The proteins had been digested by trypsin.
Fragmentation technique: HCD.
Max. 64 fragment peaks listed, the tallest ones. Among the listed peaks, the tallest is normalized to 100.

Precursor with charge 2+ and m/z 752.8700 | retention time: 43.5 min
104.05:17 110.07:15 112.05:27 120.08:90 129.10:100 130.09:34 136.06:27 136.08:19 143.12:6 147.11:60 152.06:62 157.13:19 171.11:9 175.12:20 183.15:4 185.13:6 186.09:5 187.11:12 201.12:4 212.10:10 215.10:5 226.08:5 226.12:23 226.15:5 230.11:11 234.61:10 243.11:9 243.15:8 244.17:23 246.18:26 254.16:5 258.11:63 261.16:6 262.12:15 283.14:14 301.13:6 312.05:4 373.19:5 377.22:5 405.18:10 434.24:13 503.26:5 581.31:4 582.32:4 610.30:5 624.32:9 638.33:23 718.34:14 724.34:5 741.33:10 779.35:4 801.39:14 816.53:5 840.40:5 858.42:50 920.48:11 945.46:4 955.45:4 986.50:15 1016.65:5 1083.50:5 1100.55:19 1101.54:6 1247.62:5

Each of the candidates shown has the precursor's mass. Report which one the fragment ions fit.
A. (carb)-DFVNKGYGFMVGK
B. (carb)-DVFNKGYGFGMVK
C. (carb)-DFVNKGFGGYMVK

Answer: B
The matched b and y ions number 9 for A, 14 for B and 8 for C.

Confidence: very high, 99%
Ion assignments: 147.11 is y1, 246.18 is y2, 377.22 is y3, 434.24 is y4, 581.31 is y5, 638.33 is y6, 801.39 is y7, 858.42 is y8, 986.50 is y9, 1100.55 is y10, 1247.62 is y11, 624.32 is y11++, 258.11 is b2, 405.18 is b3, 129.10 is y1-H2O, 130.09 is y1-NH3, 230.11 is a2, 262.12 is internal FN, 104.05 is immonium M, 120.08 is immonium F, 136.08 is immonium Y